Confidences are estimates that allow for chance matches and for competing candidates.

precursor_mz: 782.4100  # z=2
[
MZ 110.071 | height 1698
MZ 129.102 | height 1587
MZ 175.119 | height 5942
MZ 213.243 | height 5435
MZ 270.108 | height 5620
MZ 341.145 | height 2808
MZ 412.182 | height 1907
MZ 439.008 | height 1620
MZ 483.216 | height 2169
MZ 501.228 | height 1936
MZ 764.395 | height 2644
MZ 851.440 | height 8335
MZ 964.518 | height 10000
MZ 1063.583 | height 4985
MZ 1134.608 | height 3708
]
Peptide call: DATAAAVLSANYVAAR [probable]
Share of listed intensity explained: 83%
Measured neutral mass: 1562.805 Da
Matched peaks:
[
MZ 110.071 | height 1698 | annotation none
MZ 129.102 | height 1587 | annotation none
MZ 175.119 | height 5942 | annotation y1
MZ 213.243 | height 5435 | annotation none
MZ 270.108 | height 5620 | annotation b3-H2O
MZ 341.145 | height 2808 | annotation b4-H2O
MZ 412.182 | height 1907 | annotation b5-H2O
MZ 439.008 | height 1620 | annotation none
MZ 483.216 | height 2169 | annotation b6-H2O
MZ 501.228 | height 1936 | annotation b6
MZ 764.395 | height 2644 | annotation y7
MZ 851.440 | height 8335 | annotation y8
MZ 964.518 | height 10000 | annotation y9
MZ 1063.583 | height 4985 | annotation y10
MZ 1134.608 | height 3708 | annotation y11
]

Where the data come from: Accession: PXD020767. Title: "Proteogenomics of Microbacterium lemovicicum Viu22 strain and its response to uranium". The sample is from Microbacterium sp. LEw-1055. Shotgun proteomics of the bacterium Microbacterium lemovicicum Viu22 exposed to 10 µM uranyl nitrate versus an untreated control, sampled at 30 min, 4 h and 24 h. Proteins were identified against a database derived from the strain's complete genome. The sample: strain: Viu22. Digest: trypsin. Instrument used: Q Exactive HF.